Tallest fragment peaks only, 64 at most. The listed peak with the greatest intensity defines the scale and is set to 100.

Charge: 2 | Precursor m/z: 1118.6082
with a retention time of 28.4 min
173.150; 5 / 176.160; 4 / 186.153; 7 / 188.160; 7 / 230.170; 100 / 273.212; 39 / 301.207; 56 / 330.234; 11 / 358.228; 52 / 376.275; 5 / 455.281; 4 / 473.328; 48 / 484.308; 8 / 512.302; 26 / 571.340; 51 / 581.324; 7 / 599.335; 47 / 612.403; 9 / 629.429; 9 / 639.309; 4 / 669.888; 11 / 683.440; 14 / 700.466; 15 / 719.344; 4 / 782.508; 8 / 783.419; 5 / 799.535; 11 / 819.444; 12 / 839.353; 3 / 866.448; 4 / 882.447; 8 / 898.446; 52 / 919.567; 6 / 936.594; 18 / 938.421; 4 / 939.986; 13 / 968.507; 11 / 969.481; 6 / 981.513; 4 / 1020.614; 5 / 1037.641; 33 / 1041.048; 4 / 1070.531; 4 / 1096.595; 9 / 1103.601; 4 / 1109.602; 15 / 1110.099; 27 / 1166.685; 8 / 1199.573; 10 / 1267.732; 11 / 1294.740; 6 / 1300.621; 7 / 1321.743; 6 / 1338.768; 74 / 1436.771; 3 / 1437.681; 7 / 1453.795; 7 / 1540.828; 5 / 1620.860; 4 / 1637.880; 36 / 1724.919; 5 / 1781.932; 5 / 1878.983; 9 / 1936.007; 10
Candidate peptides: {"[TMT6plex]-AGPGSPSDATETHVARPK[TMT6plex]": "near certain, 99%"}
Modified residues: a TMT 6/10/11-plex tag on the N-terminus and a TMT 6/10/11-plex tag on K18
Backbone bonds with an ion: 17 of 17
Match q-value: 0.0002
Residues whose order the peaks leave open: none
Assigned peaks:
mz,ion
230.170,cleaved tag
1338.768,y10
301.207,b1
898.446,b8
358.228,b2
571.340,a5
473.328,y2
599.335,b5
273.212,a1
1637.880,y13
1037.641,y7
1110.099,p-NH3²⁺
512.302,b4
936.594,y6
1109.602,p-H2O²⁺
700.466,y4
683.440,y4-NH3
819.444,y13²⁺
669.888,y10²⁺
330.234,a2
1267.732,y9
968.507,y17²⁺
799.535,y5
1199.573,b11
1936.007,y17
612.403,y3-NH3
629.429,y3
1878.983,y16
484.308,a4
882.447,b16²⁺
1166.685,y8
782.508,y5-NH3
1300.621,b12
581.324,b5-H2O
1453.795,y11
1437.681,b13
1321.743,y10-NH3
919.567,y6-NH3
969.481,b9
1020.614,y7-NH3
1540.828,y12
1724.919,y14
376.275,y1
1781.932,y15
783.419,b7
455.281,b3
1070.531,b10
719.344,b13²⁺
1620.860,y13-NH3
1436.771,y11-NH3

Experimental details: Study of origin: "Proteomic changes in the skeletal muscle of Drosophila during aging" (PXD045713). The biological source of the sample is Drosophila melanogaster. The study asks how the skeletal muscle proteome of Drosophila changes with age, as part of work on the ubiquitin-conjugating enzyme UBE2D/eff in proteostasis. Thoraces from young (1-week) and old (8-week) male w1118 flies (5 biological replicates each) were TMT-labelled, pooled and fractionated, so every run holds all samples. Protein digestion was performed with trypsin. MS instrument: Orbitrap Fusion | fragmentation: HCD.